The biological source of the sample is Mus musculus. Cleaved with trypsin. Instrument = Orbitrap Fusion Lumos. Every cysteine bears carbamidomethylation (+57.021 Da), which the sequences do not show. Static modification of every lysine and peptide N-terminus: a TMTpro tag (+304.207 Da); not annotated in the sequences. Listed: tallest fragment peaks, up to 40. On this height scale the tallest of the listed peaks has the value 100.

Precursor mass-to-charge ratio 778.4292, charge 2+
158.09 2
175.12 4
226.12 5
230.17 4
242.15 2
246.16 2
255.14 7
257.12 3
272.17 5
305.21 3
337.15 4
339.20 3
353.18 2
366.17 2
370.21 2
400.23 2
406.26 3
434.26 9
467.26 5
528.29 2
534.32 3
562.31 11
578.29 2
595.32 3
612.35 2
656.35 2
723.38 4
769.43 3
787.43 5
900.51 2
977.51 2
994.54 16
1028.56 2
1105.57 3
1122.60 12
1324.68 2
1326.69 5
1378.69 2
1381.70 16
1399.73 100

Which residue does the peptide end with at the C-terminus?
R, arginine.

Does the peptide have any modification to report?
No, none to report.

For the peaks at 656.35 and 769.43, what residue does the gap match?
Observed 113.08, residue mass 113.08, matched to leucine or isoleucine (L/I).

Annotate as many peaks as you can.
y1+ at 175.12; y2+ at 272.17; y3+ at 400.23; y4+ at 528.29; y5+ at 656.35; y6+ at 769.43; y8+ at 994.54; y9+ at 1122.60; b1+ at 434.26; b2+ at 562.31; b4+ at 787.43; b5+ at 900.51; b6+ at 1028.56; y1-NH3+ at 158.09; y2-NH3+ at 255.14; y8-NH3+ at 977.51; y9-NH3+ at 1105.57; a1+ at 406.26; a2+ at 534.32; internal-PQL at 339.20; internal-QLQ at 370.21; internal-QPQL at 467.26; internal-PQLQQ at 595.32; internal-PQLQQQ at 723.38; intact tag at 305.21

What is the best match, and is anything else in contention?
EQPQLQQQPR [firm, 99%]

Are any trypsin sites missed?
None present.

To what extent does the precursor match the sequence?
The computed m/z is 778.4292; the error is therefore 0.0 ppm.

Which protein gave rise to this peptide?
Hydroxysteroid dehydrogenase-like protein 2 (Hsdl2, Q2TPA8), residues 351 to 360.